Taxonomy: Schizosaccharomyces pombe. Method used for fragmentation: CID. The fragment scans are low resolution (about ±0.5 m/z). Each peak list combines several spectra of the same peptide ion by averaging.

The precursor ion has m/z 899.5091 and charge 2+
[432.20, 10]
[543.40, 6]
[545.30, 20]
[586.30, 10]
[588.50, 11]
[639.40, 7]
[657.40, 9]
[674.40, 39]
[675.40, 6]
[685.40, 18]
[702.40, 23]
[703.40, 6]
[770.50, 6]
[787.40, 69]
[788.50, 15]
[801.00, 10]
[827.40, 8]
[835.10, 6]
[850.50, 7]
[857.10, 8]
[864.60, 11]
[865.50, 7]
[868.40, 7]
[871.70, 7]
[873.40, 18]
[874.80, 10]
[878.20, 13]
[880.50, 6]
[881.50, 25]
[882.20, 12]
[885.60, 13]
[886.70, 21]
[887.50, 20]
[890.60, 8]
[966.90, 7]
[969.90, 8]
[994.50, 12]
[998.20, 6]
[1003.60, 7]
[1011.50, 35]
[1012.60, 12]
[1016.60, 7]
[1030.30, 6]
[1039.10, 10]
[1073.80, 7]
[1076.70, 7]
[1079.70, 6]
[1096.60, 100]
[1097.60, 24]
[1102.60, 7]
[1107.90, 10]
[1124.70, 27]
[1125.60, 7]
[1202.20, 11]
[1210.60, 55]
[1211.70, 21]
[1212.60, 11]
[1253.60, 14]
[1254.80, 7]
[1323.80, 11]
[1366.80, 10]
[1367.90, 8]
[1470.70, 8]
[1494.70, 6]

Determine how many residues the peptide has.
15 residues long.

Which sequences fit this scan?
VVEFLNPLVLELQER, probability 99%

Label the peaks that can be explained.
432.20 -> y(3), 545.30 -> y(4), 674.40 -> y(5), 787.40 -> y(6), 886.70 -> y(7), 1096.60 -> y(9), 1210.60 -> y(10), 1323.80 -> y(11), 1470.70 -> y(12), 588.50 -> b(5), 702.40 -> b(6), 1011.50 -> b(9), 1124.70 -> b(10), 1253.60 -> b(11), 1366.80 -> b(12), 1494.70 -> b(13), 657.40 -> y(5)-NH3, 770.50 -> y(6)-NH3, 868.40 -> y(7)-H2O, 1079.70 -> y(9)-NH3, 685.40 -> b(6)-NH3, 994.50 -> b(9)-NH3, 890.60 -> parent-H2O^2, 675.40 -> y(5) M+1, 703.40 -> b(6) M+1, 788.50 -> y(6) M+1, 1012.60 -> b(9) M+1, 1097.60 -> y(9) M+1, 1125.60 -> b(10) M+1, 1211.70 -> y(10) M+1, 1367.90 -> b(12) M+1

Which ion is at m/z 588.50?
You are looking at b(5) at m/z 588.50, which corresponds to the first 5 residues (VVEFL), charge 1+.

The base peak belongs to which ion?
The ion at m/z 1096.60 is y(9), corresponding to the last 9 residues (PLVLELQER), charge 1+.